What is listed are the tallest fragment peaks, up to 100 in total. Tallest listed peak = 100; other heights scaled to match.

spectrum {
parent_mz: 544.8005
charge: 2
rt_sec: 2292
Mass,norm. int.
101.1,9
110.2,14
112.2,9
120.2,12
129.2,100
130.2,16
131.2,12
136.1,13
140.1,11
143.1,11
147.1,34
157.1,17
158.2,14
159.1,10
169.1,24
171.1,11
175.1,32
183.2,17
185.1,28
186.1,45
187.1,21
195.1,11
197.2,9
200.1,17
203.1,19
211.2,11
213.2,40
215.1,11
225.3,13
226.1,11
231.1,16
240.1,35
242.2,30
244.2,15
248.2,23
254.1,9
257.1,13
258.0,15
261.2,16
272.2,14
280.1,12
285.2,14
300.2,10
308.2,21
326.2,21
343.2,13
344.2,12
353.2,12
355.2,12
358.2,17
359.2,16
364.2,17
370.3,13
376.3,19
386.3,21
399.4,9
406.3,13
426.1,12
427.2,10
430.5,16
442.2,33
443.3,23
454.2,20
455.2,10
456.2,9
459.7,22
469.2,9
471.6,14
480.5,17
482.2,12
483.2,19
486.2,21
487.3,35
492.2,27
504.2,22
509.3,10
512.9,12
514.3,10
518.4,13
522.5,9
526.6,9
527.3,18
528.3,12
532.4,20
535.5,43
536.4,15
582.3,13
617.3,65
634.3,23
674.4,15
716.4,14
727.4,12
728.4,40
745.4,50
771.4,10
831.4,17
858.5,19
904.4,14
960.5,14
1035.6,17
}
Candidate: ETIQLQQTK - 0.99
Molecular formula: C46H81N13O17
Mass error: -0.8 ppm
Backbone bonds with an ion: 7 of 8
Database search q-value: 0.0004
Residues whose order the peaks leave open: E1-T2
Peaks accounted for:
  147.1 y1
  203.1 a2
  213.2 b2-H2O
  231.1 b2
  248.2 y2
  326.2 b3-H2O
  344.2 b3
  358.2 y3-H2O
  376.3 y3
  454.2 b4-H2O
  486.2 y4-H2O
  504.2 y4
  535.5 precursor-H2O²⁺
  617.3 y5
  727.4 y6-H2O
  728.4 y6-NH3
  745.4 y6
  858.5 y7

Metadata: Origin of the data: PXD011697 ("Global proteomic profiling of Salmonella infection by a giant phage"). Organism of origin: Salmonella phage SPN3US. Experimental condition: material: cells; medium: M9CA medium with glucose. Protease for the digest: trypsin. Data were collected on Orbitrap Fusion Lumos. MS2 resolution: low (0.5 m/z tolerance).